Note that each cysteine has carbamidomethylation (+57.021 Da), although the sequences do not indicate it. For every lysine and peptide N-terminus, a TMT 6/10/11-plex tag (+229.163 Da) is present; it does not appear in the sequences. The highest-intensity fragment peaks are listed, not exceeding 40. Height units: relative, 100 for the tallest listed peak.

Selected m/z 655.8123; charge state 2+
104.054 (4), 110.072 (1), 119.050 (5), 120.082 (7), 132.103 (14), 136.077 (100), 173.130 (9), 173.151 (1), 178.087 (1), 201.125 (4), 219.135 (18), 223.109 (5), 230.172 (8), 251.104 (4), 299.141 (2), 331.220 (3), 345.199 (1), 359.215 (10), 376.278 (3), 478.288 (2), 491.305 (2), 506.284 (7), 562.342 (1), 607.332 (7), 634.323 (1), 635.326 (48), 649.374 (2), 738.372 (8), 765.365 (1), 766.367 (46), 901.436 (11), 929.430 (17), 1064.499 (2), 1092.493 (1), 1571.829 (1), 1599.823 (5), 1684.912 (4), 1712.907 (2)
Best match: EFEMYYSL
Chance of being right: 99%
Mods: only the fixed ones
Calculated monoisotopic mass: 1309.6103 Da
Share of listed intensity explained: 88%
Protein match: Glutamine synthetase (glnA1, Q0K990)
Measured neutral mass: 1309.610 Da
Annotated peaks: 132.103 [y1]; 219.135 [y2]; 359.215 [b1]; 506.284 [b2]; 635.326 [b3]; 766.367 [b4]; 929.430 [b5]; 1092.493 [b6]; 201.125 [y2-H2O]; 331.220 [a1]; 478.288 [a2]; 607.332 [a3]; 738.372 [a4]; 901.436 [a5]; 1064.499 [a6]; 223.109 [int YS-CO]; 251.104 [int YS]; 104.054 [immonium M]; 120.082 [immonium F]; 136.077 [immonium Y]; 230.172 [whole tag]

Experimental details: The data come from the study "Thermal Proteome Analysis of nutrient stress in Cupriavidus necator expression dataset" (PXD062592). Sample: Cupriavidus necator H16. Experimental condition: strain: H16; material: cells. Protein cleavage by trypsin. Data were collected on Q Exactive. Processing: isotope clusters collapsed and converted to charge 1; other peaks left as measured.